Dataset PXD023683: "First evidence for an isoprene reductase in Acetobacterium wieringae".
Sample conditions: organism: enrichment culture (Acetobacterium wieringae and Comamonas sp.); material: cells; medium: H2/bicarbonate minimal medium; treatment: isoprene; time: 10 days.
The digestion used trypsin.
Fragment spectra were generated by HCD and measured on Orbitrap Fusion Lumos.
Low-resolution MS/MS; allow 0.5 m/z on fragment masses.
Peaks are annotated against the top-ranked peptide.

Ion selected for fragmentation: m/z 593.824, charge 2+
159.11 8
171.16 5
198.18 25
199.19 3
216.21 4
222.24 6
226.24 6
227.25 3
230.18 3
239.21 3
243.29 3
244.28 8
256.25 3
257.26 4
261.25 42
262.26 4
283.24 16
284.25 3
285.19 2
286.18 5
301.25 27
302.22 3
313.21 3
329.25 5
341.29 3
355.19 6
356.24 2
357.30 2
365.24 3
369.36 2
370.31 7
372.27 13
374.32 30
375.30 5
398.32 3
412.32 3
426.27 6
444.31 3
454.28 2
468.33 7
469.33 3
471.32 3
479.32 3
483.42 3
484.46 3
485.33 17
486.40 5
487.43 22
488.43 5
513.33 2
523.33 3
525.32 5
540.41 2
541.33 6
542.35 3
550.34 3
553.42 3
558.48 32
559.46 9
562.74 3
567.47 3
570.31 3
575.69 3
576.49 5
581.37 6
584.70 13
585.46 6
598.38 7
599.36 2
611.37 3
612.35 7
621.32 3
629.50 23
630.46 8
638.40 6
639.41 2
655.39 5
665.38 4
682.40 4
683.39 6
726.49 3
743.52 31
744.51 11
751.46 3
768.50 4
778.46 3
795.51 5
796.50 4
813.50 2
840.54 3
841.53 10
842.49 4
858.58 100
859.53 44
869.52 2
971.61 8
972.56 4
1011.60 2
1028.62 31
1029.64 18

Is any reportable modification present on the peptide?
No reportable modification.

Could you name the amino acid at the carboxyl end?
K = lysine.

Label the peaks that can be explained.
261.25 -> y2; 374.32 -> y3; 487.43 -> y4; 558.48 -> y5; 629.50 -> y6; 743.52 -> y7; 372.27 -> y7++; 858.58 -> y8; 971.61 -> y9; 1028.62 -> y10; 159.11 -> b2; 216.21 -> b3; 329.25 -> b4; 444.31 -> b5; 813.50 -> b9; 243.29 -> y2-H2O; 244.28 -> y2-NH3; 357.30 -> y3-NH3; 726.49 -> y7-NH3; 840.54 -> y8-H2O; 841.53 -> y8-NH3; 1011.60 -> y10-NH3; 198.18 -> b3-H2O; 426.27 -> b5-H2O; 611.37 -> b7-H2O; 612.35 -> b7-NH3; 682.40 -> b8-H2O; 683.39 -> b8-NH3; 795.51 -> b9-H2O; 301.25 -> a4; 584.70 -> precursor-H2O++; 375.30 -> y3 M+1; 488.43 -> y4 M+1; 559.46 -> y5 M+1; 630.46 -> y6 M+1; 744.51 -> y7 M+1; 842.49 -> y8-NH3 M+1; 859.53 -> y8 M+1; 972.56 -> y9 M+1; 1029.64 -> y10 M+1

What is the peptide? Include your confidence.
GTGIDNAALINK
Confidence in the match: high, 99%
Competing matches: none

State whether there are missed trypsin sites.
It has none.

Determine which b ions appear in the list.
b2, b3, b4, b5 and b9.

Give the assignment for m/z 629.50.
The peak at m/z 629.50 comes from y6, that is, the last 6 residues (AALINK), charge 1+.